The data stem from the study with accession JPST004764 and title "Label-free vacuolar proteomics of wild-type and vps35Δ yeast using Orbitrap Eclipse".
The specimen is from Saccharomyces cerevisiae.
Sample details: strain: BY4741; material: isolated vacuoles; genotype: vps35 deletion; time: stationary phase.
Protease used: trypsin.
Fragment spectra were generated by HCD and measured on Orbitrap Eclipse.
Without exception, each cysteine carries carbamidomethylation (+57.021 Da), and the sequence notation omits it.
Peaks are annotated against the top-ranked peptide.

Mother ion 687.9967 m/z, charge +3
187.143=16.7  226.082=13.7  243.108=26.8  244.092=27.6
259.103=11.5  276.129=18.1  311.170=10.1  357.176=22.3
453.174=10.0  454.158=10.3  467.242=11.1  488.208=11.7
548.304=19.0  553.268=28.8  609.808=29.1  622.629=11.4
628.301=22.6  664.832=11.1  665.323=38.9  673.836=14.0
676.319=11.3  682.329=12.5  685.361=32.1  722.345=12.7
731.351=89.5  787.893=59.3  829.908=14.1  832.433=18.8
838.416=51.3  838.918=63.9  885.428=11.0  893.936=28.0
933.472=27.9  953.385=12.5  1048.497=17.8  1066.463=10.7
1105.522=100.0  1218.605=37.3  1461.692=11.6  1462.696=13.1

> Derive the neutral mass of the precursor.
With 1.00728 as the proton mass, (m/z − 1.00728) × 3 = 2060.968 Da.

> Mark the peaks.
y_5 548.304, y_6 +H 685.361, y_7 +F 832.433, y_8 +T 933.472, y_8²⁺ 467.242, y_9 +D 1048.497, y_10 +G 1105.522, y_10²⁺ 553.268, y_11 +L 1218.605, y_11²⁺ 609.808, y_12²⁺ +Q 673.836, y_13 +D 1461.692, y_13²⁺ 731.351, y_14²⁺ +I 787.893, y_15²⁺ +T 838.416, b_3 +GSN 259.103, b_5 +QT 488.208, y_12-H2O²⁺ 664.832, y_12-NH3²⁺ 665.323, y_13-H2O²⁺ 722.345, y_15-NH3²⁺ 829.908, y_16-NH3²⁺ 893.936, p-NH3³⁺ 682.329, internal NQ 243.108, internal DQ 244.092, internal IDQ 357.176, y_15²⁺+i 838.918, y_13+i 1462.696

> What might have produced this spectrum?
GSNQTIDQLGDTFHNTSVK
Assignment confidence: 0.99